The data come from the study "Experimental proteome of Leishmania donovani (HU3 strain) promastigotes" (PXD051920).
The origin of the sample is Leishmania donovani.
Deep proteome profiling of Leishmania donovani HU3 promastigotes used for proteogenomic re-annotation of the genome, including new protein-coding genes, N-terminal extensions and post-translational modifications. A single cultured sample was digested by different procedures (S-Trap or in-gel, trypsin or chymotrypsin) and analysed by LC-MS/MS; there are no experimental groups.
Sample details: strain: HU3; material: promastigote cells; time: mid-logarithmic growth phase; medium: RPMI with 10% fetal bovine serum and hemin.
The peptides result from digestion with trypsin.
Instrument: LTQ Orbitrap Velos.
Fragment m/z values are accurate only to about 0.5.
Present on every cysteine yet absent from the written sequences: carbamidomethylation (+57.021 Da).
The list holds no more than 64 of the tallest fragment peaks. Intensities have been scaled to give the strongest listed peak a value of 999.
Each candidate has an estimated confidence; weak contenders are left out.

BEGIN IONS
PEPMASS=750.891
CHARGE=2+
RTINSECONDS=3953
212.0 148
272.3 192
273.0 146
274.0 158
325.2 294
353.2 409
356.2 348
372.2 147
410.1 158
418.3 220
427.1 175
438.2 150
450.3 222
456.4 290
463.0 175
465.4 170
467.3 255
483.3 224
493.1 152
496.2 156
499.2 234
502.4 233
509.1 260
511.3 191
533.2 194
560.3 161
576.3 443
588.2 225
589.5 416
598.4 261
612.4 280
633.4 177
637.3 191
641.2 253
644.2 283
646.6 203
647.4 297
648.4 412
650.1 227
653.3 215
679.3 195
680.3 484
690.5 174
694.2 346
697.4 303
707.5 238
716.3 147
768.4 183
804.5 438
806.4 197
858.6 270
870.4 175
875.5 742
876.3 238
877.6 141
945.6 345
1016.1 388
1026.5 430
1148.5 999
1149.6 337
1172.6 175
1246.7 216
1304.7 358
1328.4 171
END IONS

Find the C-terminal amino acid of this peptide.
K (lysine).

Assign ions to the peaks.
y13 at 1148.5, y10 at 875.5, y9 at 804.5, y6 at 589.5, b4 at 353.2, y15 at 1304.7, y13 iso1 at 1149.6, b8 at 697.4, a4 at 325.2, a7 at 598.4, y10 iso1 at 876.3, y5 at 502.4, y7 at 646.6, b8-H2O at 679.3, b9 at 768.4

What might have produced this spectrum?
- VPGVSDAAASGSNAVAK (confidence 0.99)